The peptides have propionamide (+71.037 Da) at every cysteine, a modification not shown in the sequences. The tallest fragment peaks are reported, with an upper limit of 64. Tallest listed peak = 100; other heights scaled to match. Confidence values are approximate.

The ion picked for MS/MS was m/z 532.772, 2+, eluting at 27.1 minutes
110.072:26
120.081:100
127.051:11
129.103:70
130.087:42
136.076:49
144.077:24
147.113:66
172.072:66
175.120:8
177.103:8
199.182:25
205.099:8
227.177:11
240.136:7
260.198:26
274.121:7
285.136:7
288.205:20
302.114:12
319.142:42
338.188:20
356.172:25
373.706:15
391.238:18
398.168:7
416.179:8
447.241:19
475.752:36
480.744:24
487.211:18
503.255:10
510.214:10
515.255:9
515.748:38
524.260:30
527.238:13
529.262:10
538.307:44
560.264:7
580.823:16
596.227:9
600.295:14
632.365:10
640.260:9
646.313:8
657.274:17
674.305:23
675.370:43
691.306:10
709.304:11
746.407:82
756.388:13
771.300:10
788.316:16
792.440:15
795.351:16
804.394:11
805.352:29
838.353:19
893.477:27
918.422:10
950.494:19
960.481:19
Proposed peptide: NGFAHFMLK [99%]
Mods: none; Molecular formula: C50H73N13O11S; Monoisotopic mass: 1063.5273 Da; Bonds covered: 8 of 8; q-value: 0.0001; Precursor neutral mass: 1063.529 Da
Peak labels: 147.113 y1 +K, 260.198 y2 +L, 391.238 y3 +M, 538.307 y4 +F, 675.370 y5 +H, 338.188 y5 2+, 746.407 y6 +A, 373.706 y6 2+, 893.477 y7 +F, 447.241 y7 2+, 950.494 y8 +G, 475.752 y8 2+, 172.072 b2 +NG, 319.142 b3 +F, 527.238 b5 +AH, 674.305 b6 +F, 805.352 b7 +M, 129.103 y1-H2O, 130.087 y1-NH3, 302.114 b3-NH3, 510.214 b5-NH3, 657.274 b6-NH3, 788.316 b7-NH3, 144.077 a2, 646.313 a6, 524.260 p-NH3 2+, 177.103 GF-CO internal, 205.099 GF internal, 285.136 HF internal, 356.172 FAH internal, 416.179 HFM internal, 487.211 AHFM internal, 529.262 HFML internal, 110.072 imm. H, 120.081 imm. F

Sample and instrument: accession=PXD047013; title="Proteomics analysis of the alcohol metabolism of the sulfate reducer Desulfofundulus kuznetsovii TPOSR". The specimen is from Desulfofundulus sp. TPOSR. Sample details: strain: TPOSR (DSM 110707); genome: GCF_011393055.1; material: cells; treatment: lactate (20 mM) as electron donor; time: mid-exponential phase. Peptides were produced with trypsin as the protease. MS instrument: Orbitrap Exploris 480 | fragmentation: HCD.